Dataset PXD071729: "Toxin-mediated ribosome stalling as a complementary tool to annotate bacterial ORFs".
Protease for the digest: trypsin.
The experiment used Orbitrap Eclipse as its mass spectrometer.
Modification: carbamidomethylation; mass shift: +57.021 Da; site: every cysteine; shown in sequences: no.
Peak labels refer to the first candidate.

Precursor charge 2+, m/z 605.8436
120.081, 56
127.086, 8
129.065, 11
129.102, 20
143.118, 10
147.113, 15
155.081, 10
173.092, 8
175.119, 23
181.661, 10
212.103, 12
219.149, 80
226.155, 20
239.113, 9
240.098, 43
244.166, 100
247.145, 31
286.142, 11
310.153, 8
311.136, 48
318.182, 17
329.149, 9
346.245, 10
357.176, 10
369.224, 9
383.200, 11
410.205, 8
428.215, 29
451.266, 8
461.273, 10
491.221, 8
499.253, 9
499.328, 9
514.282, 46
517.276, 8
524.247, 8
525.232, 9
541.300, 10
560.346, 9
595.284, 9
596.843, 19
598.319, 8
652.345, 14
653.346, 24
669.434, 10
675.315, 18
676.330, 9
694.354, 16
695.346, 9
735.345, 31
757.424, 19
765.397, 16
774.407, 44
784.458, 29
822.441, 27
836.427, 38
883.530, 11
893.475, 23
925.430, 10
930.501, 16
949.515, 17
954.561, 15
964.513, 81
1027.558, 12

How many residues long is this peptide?
12 amino acid residues.

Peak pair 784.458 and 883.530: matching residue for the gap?
The residue matching the gap of 99.072 is valine (V), residue mass 99.068.

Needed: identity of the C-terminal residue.
Residue: lysine (K).

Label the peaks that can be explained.
147.113 (y(1) +K), 244.166 (y(2) +P), 499.328 (y(5) +AAI), 669.434 (y(7) +AV), 784.458 (y(8) +D), 883.530 (y(9) +V), 954.561 (y(10) +A), 129.102 (y(1)-H2O), 226.155 (y(2)-H2O), 239.113 (b(2)-H2O), 240.098 (b(2)-NH3), 310.153 (b(3)-H2O), 311.136 (b(3)-NH3), 410.205 (b(4)-NH3), 524.247 (b(5)-H2O), 525.232 (b(5)-NH3), 595.284 (b(6)-H2O), 694.354 (b(7)-H2O), 695.346 (b(7)-NH3), 765.397 (b(8)-H2O), 836.427 (b(9)-H2O), 949.515 (b(10)-H2O), 596.843 (p-H2O++), 286.142 (internal AVD), 357.176 (internal AVDA)

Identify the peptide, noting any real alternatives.
QQAVDAVAAIPK (99%)

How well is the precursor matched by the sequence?
The m/z calculates to 605.8431, so the error is +0.8 ppm.